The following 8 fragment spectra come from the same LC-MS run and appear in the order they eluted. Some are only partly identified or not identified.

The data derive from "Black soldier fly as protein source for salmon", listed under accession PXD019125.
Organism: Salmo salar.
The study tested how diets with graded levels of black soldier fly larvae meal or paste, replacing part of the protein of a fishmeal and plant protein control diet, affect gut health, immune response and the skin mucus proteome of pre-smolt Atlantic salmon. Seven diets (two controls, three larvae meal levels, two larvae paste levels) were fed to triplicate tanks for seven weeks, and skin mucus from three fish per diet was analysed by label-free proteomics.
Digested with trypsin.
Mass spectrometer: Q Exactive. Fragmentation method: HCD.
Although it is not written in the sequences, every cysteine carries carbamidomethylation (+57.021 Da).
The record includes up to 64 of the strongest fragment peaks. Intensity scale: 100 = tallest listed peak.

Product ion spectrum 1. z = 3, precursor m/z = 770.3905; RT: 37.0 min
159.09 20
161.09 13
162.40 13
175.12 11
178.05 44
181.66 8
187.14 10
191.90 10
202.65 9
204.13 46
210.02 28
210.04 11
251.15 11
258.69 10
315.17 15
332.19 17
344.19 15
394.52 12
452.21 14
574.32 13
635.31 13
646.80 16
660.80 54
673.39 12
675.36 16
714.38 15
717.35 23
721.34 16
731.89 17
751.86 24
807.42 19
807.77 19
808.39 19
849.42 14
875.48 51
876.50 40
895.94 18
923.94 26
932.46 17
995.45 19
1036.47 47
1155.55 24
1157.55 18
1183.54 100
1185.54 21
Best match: TSPTGRDYSAFHLSITELQGK with an M+1 precursor
Probability correct: 90%
Peaks accounted for:
204.13	y(2)
332.19	y(3)
574.32	y(5)
675.36	y(6)
875.48	y(8)
1036.47	b(10)
1183.54	b(11)
660.80	b(12)(2+)
717.35	b(13)(2+)
932.46	b(17)(2+)
315.17	y(3)-NH3
751.86	b(14)-H2O(2+)
808.39	b(15)-H2O(2+)
923.94	b(17)-NH3(2+)
161.09	a(2)
1155.55	a(11)
251.15	HL internal

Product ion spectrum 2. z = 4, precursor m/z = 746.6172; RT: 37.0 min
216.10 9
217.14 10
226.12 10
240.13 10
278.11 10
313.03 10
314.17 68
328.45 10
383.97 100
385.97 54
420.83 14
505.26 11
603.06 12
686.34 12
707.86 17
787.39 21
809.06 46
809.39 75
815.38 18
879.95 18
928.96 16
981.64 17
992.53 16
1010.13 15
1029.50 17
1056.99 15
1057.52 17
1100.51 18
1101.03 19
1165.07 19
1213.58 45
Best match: not identified

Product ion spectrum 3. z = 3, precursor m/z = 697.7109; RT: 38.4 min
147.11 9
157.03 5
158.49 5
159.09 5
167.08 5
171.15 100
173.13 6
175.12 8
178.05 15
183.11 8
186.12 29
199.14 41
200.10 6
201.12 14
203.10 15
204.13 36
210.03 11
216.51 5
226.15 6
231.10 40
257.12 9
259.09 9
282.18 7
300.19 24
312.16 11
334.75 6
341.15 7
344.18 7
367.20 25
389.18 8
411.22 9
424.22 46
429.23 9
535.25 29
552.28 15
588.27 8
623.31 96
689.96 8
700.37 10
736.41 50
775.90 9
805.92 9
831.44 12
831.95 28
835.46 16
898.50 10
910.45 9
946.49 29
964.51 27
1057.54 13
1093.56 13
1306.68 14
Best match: VVTELGGKNVEEVIAQGYGK with an M+1 precursor
Probability correct: 99%
Peaks accounted for:
147.11	y(1)
204.13	y(2)
367.20	y(3)
424.22	y(4)
552.28	y(5)
623.31	y(6)
312.16	y(6)(2+)
736.41	y(7)
835.46	y(8)
964.51	y(9)
1093.56	y(10)
1306.68	y(12)
831.44	y(16)(2+)
946.49	y(18)(2+)
199.14	b(2)
300.19	b(3)
429.23	b(4)
898.50	b(9)
186.12	y(2)-H2O
535.25	y(5)-NH3
282.18	b(3)-H2O
411.22	b(4)-H2O
171.15	a(2)
173.13	VT-CO internal
183.11	VT-H2O internal
200.10	AQ internal
201.12	VT internal
203.10	TE-CO internal
231.10	TE internal
257.12	AQG internal
259.09	EE internal
344.18	TEL internal
831.95	y(16)(2+) 13C

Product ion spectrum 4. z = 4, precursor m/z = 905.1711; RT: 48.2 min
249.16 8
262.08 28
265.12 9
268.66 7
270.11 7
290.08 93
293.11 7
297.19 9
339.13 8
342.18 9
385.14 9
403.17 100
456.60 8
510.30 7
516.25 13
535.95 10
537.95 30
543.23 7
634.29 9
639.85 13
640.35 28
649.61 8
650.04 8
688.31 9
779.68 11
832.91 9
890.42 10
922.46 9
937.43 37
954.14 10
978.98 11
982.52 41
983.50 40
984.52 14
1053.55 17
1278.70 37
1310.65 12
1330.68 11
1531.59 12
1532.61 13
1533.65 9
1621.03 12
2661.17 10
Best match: CELLYEGPGDDEAAMGIKNCDPKAPLMMYISK with an M+1 precursor
Probability correct: 90%
Peaks accounted for:
510.30	y(4)
982.52	y(8)
1053.55	y(9)
1278.70	y(11)
639.85	y(11)(2+)
983.50	y(17)(2+)
290.08	b(2)
403.17	b(3)
516.25	b(4)
262.08	a(2)
270.11	PGD internal
297.19	PKA internal
385.14	PGDD internal
640.35	y(11)(2+) 13C

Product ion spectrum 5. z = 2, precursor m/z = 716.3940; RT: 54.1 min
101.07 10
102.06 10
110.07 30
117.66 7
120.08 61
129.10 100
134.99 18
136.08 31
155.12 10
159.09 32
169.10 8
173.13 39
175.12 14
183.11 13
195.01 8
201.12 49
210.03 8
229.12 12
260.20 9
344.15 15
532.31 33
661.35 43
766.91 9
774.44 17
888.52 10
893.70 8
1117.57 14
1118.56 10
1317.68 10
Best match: ISLDDLIEGSQLK with an M+1 precursor
Probability correct: 99%
Peaks accounted for:
260.20	y(2)
532.31	y(5)
661.35	y(6)
774.44	y(7)
1117.57	y(10)
1317.68	y(12)
201.12	b(2)
129.10	y(1)-H2O
183.11	b(2)-H2O
173.13	a(2)
344.15	LDD internal
101.07	Q immonium
102.06	E immonium

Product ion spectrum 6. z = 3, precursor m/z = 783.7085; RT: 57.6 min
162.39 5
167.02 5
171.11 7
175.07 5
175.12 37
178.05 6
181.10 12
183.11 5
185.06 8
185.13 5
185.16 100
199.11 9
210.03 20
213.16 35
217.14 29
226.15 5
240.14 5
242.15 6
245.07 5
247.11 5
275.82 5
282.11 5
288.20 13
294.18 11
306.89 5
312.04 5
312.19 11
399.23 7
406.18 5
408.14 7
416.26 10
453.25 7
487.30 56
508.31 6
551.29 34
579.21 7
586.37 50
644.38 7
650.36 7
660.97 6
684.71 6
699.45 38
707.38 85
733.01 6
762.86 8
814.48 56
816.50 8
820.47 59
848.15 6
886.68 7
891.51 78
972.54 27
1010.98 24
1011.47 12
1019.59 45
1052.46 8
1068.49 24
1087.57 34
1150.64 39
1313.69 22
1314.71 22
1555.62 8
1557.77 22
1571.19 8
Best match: LVDSDNFDEYMKALGVGFATR with an M+1 precursor
Probability correct: 75%
Other contenders: LVDSDN(+0.98)FDEYMKALGVGFATR, probability 15%
The extra dalton could be deamidation or an isotope peak.
Peaks accounted for for the first candidate:
175.12	y(1)
551.29	y(5)
650.36	y(6)
707.38	y(7)
820.47	y(8)
891.51	y(9)
1019.59	y(10)
1150.64	y(11)
1313.69	y(12)
1557.77	y(14)
1010.98	y(18)(2+)
1068.49	y(19)(2+)
213.16	b(2)
185.16	a(2)
171.11	LG internal
185.13	AL internal
242.15	ALG internal
408.14	DEY internal

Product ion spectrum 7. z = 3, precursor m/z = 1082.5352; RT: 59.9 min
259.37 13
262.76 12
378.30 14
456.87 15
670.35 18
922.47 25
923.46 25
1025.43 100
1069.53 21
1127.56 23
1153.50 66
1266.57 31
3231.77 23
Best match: GLEWLWHPQVVGLYNSVLQGCETNSTTR with an M+1 precursor
Probability correct: 60%
Peaks accounted for:
1025.43	y(9)
1153.50	y(10)
1266.57	y(11)
922.47	b(7)

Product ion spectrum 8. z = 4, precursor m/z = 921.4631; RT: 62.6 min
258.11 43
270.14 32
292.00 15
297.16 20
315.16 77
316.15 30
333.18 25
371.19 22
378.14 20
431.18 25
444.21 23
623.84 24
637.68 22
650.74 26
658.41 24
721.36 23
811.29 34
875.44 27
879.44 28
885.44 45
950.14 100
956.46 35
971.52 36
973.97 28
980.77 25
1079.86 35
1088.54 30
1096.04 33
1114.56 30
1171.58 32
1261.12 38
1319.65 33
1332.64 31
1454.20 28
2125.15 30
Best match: SIDDLEEKLAGAKEENLGMHQVLDQTLQELNSL with an M+2 precursor
Probability correct: 85%
Peaks accounted for:
333.18	y(3)
1319.65	y(24)(2+)
316.15	b(3)
431.18	b(4)
1114.56	b(10)
1171.58	b(11)
1261.12	b(23)(2+)
879.44	b(24)(3+)
315.16	y(3)-H2O
371.19	LQE internal
444.21	ELNS internal